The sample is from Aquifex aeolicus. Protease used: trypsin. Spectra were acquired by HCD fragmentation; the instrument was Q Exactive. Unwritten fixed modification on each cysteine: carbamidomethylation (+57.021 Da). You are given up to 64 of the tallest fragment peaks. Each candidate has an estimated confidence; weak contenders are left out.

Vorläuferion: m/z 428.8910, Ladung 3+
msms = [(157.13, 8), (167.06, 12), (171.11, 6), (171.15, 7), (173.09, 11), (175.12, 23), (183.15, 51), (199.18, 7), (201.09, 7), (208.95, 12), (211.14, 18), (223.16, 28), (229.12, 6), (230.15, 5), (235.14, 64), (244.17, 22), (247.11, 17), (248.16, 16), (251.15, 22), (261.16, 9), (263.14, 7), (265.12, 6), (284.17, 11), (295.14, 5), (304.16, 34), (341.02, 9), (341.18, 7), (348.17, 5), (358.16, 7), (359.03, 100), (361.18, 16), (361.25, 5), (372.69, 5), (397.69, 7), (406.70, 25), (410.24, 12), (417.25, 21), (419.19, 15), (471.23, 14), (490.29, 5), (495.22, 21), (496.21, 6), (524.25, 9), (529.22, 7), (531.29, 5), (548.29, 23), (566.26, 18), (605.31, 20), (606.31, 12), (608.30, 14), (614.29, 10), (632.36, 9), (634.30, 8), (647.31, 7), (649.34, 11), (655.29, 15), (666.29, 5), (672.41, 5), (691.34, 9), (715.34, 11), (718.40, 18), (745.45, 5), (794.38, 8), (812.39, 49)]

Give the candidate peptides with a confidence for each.
YVPLPTSQDHK, confident

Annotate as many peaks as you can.
a2 (235.14), b2 (263.14), y2 (284.17), y7-H2O^2+ (397.69), y7^2+ (406.70), y5 (614.29), y6 (715.34), y7-H2O (794.38), y7 (812.39)

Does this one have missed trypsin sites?
Count: 0.

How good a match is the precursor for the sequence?
The theoretical value, m/z 428.8909, yields a relative error of +0.1 ppm.